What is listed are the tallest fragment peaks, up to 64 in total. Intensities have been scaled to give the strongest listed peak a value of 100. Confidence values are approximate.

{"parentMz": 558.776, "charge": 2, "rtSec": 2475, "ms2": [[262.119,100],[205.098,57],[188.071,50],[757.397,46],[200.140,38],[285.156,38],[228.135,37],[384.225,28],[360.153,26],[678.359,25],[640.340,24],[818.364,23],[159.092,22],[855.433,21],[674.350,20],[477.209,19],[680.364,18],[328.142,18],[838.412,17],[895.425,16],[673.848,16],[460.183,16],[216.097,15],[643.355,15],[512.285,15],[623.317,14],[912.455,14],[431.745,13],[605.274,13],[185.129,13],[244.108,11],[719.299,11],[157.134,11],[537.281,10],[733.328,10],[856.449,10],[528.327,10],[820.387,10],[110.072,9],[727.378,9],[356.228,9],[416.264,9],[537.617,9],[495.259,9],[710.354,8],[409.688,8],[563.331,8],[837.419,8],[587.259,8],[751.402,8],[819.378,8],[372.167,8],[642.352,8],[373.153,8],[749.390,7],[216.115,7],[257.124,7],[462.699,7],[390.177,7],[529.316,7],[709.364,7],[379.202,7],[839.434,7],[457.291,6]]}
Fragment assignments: W immonium = 159.09, a_2+ = 200.14, y_1+ = 205.10, int(QS) = 216.10, b_2+ = 228.14, y_2-H2O+ = 244.11, int(QQ) = 257.12, y_2+ = 262.12, b_3+ = 285.16, a_4+ = 356.23, y_3-H2O+ = 372.17, y_3-NH3+ = 373.15, b_4+ = 384.23, y_3+ = 390.18, y_4-NH3+ = 460.18, y_4+ = 477.21, b_5-NH3+ = 495.26, b_5+ = 512.29, y_5-H2O+ = 587.26, y_5+ = 605.27, b_6-NH3+ = 623.32, b_6+ = 640.34, b_7-H2O+ = 709.36, b_7-NH3+ = 710.35, b_7+ = 727.38, y_6+ = 733.33, b_8-H2O+ = 837.42, b_8-NH3+ = 838.41, b_8+ = 855.43, b_9-NH3+ = 895.43, b_9+ = 912.46
Ranking: {"NLGVQQSQGW": "very strong"}
Modifications: none; Theoretical neutral mass: 1115.5360 Da; Intensity explained: 57%; Bond coverage: 8 of 9; Order not fixed by the main ion series: N1-L2

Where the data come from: Origin (species): Homo sapiens. The technique used to fragment the peptides was HCD.